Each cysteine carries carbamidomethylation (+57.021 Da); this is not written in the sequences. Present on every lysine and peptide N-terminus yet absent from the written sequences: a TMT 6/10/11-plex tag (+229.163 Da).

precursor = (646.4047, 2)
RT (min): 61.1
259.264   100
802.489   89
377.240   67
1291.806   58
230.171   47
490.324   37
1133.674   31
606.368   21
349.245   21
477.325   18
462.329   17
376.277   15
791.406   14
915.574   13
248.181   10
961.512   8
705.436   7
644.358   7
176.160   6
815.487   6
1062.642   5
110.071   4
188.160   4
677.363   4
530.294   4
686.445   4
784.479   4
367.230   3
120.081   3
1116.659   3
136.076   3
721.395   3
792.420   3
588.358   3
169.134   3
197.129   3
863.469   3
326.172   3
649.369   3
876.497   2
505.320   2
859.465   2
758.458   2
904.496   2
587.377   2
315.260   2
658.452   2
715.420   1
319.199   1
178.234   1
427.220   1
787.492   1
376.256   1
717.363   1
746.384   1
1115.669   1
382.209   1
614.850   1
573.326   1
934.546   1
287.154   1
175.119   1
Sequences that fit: {"FIPVETK": "99%"}
Modified residues: only the fixed ones
Theoretical neutral mass: 1290.7953 Da
Precursor mass error: -0.4 ppm
Share of listed intensity explained: 64%
Cleavages seen: 6 of 6
Protein: HTH-type transcriptional repressor GbsR (gbsR, P71015)
Protein positions: 174-180
Protein's organism: Bacillus subtilis
Residues the ladder does not order: none
Ions assigned: 376.277: y1+ | 477.325: y2+ | 606.368: y3+ | 705.436: y4+ | 802.489: y5+ | 915.574: y6+ | 377.240: b1+ | 490.324: b2+ | 587.377: b3+ | 686.445: b4+ | 815.487: b5+ | 588.358: y3-H2O+ | 784.479: y5-H2O+ | 349.245: a1+ | 462.329: a2+ | 658.452: a4+ | 787.492: a5+ | 1291.806: prec+ | 169.134: internal PV-CO | 197.129: internal PV | 326.172: internal PVE | 427.220: internal PVET | 120.081: immonium F | 230.171: tag ion

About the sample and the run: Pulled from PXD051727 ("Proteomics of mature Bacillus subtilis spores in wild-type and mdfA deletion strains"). The biological material was derived from Bacillus subtilis PY79. Recorded for this sample: strain: PY79; material: mature spores; extract: high pH reversed-phase peptide fraction; fraction: 6. Proteins were cut into peptides with trypsin. The mass spectrometer used for acquisition was Orbitrap Fusion.